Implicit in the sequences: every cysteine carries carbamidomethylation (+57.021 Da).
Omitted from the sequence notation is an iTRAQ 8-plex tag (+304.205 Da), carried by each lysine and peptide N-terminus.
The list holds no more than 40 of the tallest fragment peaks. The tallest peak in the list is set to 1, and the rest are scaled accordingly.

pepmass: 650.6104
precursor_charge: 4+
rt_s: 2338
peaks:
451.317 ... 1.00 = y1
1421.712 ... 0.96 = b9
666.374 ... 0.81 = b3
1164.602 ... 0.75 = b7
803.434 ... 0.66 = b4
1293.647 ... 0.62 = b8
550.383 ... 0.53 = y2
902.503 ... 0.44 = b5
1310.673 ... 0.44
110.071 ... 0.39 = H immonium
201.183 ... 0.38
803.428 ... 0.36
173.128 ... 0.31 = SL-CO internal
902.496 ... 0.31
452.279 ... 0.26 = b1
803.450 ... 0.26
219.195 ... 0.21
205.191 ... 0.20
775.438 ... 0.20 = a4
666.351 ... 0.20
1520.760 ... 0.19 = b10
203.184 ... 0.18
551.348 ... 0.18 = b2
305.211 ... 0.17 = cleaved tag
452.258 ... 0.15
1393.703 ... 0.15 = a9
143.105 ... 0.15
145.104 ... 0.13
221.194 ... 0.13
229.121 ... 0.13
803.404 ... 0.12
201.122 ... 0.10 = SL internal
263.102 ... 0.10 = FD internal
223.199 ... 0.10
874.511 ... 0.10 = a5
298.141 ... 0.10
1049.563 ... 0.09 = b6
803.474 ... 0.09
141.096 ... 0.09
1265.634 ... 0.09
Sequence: FVDHVFDEQVIDSLTVK
P(correct): 99%
Mods: only the fixed ones
Chemical formula: C105[13C]14H187N27[15N]2O35
Error: -1.1 ppm
Bond coverage: 12 of 16
Species: Felis catus

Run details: Taxonomy: Felis catus. The sample: time: 7 days post-infection. The digest was prepared with trypsin. MS used: TripleTOF 5600.